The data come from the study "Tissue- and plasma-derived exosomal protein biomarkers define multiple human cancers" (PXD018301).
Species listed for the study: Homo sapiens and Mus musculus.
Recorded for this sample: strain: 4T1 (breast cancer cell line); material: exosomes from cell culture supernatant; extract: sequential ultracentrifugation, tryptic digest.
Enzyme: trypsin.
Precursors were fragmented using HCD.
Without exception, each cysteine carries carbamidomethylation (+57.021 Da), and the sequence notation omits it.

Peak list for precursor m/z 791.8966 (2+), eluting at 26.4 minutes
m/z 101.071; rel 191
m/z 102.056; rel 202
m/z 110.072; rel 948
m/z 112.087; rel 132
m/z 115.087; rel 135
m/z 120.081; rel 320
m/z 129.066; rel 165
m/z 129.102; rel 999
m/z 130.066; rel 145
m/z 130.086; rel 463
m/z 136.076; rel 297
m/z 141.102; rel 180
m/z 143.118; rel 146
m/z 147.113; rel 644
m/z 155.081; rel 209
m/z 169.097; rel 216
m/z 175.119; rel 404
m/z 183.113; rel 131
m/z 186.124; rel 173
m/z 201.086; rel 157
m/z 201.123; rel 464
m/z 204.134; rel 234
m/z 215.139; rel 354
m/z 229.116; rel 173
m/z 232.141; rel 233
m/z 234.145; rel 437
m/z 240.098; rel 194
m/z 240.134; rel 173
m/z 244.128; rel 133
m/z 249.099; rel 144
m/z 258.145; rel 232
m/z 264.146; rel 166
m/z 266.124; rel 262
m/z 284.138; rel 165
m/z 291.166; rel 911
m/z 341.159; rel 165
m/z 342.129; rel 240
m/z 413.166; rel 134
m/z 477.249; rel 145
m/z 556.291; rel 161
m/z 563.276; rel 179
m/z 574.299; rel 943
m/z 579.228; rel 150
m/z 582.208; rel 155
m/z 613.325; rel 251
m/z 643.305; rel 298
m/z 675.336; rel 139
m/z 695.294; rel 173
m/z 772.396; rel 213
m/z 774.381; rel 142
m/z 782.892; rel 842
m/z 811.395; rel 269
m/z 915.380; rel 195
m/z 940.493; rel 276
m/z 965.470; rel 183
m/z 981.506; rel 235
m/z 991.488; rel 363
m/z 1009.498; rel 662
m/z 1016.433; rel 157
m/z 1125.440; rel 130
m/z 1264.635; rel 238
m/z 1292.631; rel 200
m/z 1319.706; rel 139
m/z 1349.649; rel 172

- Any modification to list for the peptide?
  No modification to report.

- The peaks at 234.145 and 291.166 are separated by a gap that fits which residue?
  The observed gap, 57.021, agrees with the residue mass of glycine (G), 57.021.

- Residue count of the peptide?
  14 amino acid residues.

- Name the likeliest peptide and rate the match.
  EVEERPAPTPWGSK (prob. 99%)

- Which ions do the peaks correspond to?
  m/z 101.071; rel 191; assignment ?
m/z 102.056; rel 202; assignment a1
m/z 110.072; rel 948; assignment ?
m/z 112.087; rel 132; assignment imm(R-NH3)
m/z 115.087; rel 135; assignment ?
m/z 120.081; rel 320; assignment ?
m/z 129.066; rel 165; assignment ?
m/z 129.102; rel 999; assignment y1-H2O
m/z 130.066; rel 145; assignment ?
m/z 130.086; rel 463; assignment y1-NH3
m/z 136.076; rel 297; assignment ?
m/z 141.102; rel 180; assignment PA-CO internal
m/z 143.118; rel 146; assignment ?
m/z 147.113; rel 644; assignment y1
m/z 155.081; rel 209; assignment ?
m/z 169.097; rel 216; assignment PA internal
m/z 175.119; rel 404; assignment ?
m/z 183.113; rel 131; assignment ?
m/z 186.124; rel 173; assignment ?
m/z 201.086; rel 157; assignment ?
m/z 201.123; rel 464; assignment a2
m/z 204.134; rel 234; assignment ?
m/z 215.139; rel 354; assignment ?
m/z 229.116; rel 173; assignment b2
m/z 232.141; rel 233; assignment ?
m/z 234.145; rel 437; assignment y2
m/z 240.098; rel 194; assignment ?
m/z 240.134; rel 173; assignment ?
m/z 244.128; rel 133; assignment ?
m/z 249.099; rel 144; assignment ?
m/z 258.145; rel 232; assignment ?
m/z 264.146; rel 166; assignment ?
m/z 266.124; rel 262; assignment ?
m/z 284.138; rel 165; assignment PW internal
m/z 291.166; rel 911; assignment y3
m/z 341.159; rel 165; assignment PWG internal
m/z 342.129; rel 240; assignment ?
m/z 413.166; rel 134; assignment ?
m/z 477.249; rel 145; assignment y4
m/z 556.291; rel 161; assignment y5-H2O
m/z 563.276; rel 179; assignment ?
m/z 574.299; rel 943; assignment y5
m/z 579.228; rel 150; assignment ?
m/z 582.208; rel 155; assignment ?
m/z 613.325; rel 251; assignment y11^2+
m/z 643.305; rel 298; assignment b5
m/z 675.336; rel 139; assignment ?
m/z 695.294; rel 173; assignment ?
m/z 772.396; rel 213; assignment y7
m/z 774.381; rel 142; assignment ?
m/z 782.892; rel 842; assignment prec-H2O^2+
m/z 811.395; rel 269; assignment b7
m/z 915.380; rel 195; assignment ?
m/z 940.493; rel 276; assignment y9
m/z 965.470; rel 183; assignment ?
m/z 981.506; rel 235; assignment a9
m/z 991.488; rel 363; assignment b9-H2O
m/z 1009.498; rel 662; assignment b9
m/z 1016.433; rel 157; assignment ?
m/z 1125.440; rel 130; assignment ?
m/z 1264.635; rel 238; assignment a11
m/z 1292.631; rel 200; assignment b11
m/z 1319.706; rel 139; assignment ?
m/z 1349.649; rel 172; assignment b12

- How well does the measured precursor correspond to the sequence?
  The deviation from the calculated m/z of 791.8966 is 0.0 ppm.

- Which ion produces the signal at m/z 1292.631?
  That peak, m/z 1292.631, is b11: the first 11 residues (EVEERPAPTPW), charge 1+.

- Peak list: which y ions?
  y1, y2, y3, y4, y5, y7, y9 and y11.